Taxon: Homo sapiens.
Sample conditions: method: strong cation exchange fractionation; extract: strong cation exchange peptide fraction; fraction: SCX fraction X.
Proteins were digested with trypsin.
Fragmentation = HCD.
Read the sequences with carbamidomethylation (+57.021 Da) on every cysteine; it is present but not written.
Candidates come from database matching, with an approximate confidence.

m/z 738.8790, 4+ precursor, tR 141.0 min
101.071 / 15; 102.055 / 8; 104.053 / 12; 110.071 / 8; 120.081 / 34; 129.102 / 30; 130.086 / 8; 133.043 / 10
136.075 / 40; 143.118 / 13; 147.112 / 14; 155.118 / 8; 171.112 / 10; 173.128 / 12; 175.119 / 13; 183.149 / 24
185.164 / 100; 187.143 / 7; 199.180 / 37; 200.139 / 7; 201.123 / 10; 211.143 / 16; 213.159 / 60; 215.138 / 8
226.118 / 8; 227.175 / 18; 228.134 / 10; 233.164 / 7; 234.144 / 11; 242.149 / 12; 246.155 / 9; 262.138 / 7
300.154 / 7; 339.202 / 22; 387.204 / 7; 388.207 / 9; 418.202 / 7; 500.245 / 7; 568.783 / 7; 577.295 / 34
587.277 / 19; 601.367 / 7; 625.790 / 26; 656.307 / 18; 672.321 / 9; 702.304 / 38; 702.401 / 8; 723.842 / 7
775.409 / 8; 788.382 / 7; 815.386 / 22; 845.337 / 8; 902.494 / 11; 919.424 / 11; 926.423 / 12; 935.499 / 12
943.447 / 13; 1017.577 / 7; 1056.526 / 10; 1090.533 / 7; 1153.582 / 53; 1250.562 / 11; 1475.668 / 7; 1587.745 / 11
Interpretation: LVMGGPQQLYHLDAYIPLQIN[+0.9840]SHESK
Est. probability: 0.90
PTMs: deamidation on N21; Molecular formula: C133H206N34O40S; Precursor mass error: +0.6 ppm
Fragment matches:
101.071	Q immonium
102.055	E immonium
104.053	M immonium
110.071	H immonium
129.102	y(1)-H2O
130.086	y(1)-NH3
136.075	Y immonium
147.112	y(1)
183.149	internal-IP-CO
185.164	a(2)
211.143	internal-IP
213.159	b(2)
226.118	internal-PQ
234.144	y(2)
242.149	internal-QL
300.154	internal-LDA
339.202	internal-PLQ
500.245	y(4)
568.783	y(10)-NH3 2+
577.295	y(10) 2+
587.277	y(5)
702.304	y(6)
815.386	y(7)
926.423	y(8)-NH3
943.447	y(8)
1056.526	y(9)
1153.582	y(10)